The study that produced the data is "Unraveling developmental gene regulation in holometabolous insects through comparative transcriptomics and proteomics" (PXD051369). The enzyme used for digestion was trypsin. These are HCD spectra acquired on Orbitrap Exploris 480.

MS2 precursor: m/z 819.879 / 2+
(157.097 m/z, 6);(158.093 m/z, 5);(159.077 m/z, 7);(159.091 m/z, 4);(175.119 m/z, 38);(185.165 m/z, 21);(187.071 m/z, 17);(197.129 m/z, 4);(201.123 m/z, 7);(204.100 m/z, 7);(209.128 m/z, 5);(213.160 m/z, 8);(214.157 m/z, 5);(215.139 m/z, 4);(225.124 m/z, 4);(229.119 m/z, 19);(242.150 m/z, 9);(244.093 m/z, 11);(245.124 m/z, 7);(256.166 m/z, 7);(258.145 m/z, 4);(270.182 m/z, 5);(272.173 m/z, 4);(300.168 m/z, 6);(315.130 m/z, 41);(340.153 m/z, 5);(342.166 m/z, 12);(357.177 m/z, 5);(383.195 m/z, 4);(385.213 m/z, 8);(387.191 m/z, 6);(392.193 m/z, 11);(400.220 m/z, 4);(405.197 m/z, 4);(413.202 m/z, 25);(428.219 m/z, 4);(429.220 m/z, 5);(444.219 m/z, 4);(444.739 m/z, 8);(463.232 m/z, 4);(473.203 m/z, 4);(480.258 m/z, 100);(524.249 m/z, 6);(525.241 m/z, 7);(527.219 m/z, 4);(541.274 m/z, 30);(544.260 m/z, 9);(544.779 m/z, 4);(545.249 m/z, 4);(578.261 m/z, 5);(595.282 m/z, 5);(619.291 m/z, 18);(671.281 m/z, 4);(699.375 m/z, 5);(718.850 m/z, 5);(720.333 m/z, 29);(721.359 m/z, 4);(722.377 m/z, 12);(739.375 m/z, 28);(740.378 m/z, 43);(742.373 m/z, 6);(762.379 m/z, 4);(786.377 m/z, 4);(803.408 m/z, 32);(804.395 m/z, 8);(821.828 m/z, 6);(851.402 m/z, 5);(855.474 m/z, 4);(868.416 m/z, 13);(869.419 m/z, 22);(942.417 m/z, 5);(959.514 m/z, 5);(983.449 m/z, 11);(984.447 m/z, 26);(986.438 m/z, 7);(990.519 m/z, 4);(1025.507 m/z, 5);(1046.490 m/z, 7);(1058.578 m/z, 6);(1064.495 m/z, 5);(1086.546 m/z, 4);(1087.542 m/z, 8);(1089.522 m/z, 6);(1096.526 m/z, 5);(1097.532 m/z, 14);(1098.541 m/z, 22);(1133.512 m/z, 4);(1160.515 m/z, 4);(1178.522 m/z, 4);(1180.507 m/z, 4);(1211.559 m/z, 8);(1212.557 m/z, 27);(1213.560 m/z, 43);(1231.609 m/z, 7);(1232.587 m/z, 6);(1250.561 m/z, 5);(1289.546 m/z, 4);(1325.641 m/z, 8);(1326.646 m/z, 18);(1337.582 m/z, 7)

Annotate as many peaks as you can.
175.119 y1 +R | 444.219 y4 +GPD | 541.274 y5 +P | 739.375 y7 +PT | 868.416 y8 +E | 983.449 y9 +D | 1096.526 y10 +L | 1211.559 y11 +D | 187.071 b2 +AD | 315.130 b3 +Q | 428.219 b4 +L | 158.093 y1-NH3 | 524.249 y5-NH3 | 721.359 y7-H2O | 851.402 y8-NH3 | 1178.522 b11-NH3 | 159.077 a2 | 400.220 a4 | 357.177 DQL internal

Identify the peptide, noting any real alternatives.
ADQLDLDEPTPGPDR 90%

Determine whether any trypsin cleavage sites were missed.
Missed sites: 0.

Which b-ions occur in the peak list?
b2, b3 and b4.